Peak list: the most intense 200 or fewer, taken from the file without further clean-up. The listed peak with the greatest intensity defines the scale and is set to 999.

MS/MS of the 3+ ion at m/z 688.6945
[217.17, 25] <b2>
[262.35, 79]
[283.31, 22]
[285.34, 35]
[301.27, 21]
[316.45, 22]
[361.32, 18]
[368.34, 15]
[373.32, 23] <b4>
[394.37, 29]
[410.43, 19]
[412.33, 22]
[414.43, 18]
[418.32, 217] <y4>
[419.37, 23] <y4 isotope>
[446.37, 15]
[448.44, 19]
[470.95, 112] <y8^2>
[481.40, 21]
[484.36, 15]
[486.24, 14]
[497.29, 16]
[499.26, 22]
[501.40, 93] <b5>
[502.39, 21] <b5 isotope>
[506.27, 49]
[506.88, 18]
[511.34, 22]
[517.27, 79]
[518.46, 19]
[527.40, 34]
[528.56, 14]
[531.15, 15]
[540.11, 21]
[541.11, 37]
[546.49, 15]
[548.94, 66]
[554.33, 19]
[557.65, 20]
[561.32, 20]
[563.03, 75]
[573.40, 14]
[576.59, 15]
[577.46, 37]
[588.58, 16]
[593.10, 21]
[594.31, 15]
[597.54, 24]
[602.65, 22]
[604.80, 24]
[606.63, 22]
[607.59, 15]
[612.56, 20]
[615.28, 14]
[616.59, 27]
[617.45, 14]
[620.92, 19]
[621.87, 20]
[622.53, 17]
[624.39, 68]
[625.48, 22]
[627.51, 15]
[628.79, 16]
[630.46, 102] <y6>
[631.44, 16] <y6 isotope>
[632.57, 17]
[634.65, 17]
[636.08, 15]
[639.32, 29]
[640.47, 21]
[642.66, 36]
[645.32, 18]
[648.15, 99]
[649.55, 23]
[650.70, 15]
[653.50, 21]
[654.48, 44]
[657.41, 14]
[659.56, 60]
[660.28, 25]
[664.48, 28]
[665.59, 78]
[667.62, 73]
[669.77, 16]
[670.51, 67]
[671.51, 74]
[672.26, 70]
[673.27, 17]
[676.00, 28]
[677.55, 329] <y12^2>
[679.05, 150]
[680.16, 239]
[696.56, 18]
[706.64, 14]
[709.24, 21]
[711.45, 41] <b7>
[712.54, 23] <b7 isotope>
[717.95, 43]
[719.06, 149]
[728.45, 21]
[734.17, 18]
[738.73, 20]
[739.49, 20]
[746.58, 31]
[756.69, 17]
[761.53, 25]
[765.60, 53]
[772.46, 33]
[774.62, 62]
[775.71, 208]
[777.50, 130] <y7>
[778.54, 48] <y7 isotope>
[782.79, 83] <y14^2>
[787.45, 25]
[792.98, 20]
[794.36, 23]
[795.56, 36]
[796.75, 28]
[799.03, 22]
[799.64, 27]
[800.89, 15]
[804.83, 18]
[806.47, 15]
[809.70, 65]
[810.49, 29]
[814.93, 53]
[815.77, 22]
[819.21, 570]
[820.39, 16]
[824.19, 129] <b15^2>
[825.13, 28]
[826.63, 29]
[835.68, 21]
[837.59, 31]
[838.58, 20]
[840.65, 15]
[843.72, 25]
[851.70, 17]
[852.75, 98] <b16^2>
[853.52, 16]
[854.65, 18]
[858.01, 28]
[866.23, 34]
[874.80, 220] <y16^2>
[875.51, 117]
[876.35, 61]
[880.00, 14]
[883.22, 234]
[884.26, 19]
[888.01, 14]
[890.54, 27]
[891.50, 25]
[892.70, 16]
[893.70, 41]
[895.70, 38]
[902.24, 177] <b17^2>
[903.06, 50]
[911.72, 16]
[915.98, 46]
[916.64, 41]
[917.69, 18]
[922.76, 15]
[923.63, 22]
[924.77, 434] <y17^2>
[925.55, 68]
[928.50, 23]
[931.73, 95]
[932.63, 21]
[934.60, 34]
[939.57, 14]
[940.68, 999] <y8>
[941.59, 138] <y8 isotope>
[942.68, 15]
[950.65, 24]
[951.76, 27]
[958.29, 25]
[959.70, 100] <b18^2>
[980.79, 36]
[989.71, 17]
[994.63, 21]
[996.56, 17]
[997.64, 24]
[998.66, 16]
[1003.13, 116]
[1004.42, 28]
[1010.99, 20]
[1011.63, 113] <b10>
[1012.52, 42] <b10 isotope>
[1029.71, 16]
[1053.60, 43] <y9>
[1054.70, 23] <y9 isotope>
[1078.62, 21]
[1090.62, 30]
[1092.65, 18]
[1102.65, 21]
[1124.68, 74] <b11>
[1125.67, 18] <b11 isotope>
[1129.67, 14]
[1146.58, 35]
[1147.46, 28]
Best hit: SEVGKPIDGQIYM(ox)LVGVDK
ID confidence: near certain, 99%
PTMs: oxidation on M13
Error: +0.4 ppm
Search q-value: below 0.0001
Precursor neutral mass: 2063.062 Da
Order not shown by the fragments: S1-E2, P6-I7, D8-Q10, L14-V15

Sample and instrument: Species listed for the study: Bathymodiolus thermophilus and Bathymodiolus azoricus. Sample conditions: material: gill tissue. Proteins were digested with trypsin. Fragments were measured at unit resolution, so match them within 0.5 m/z.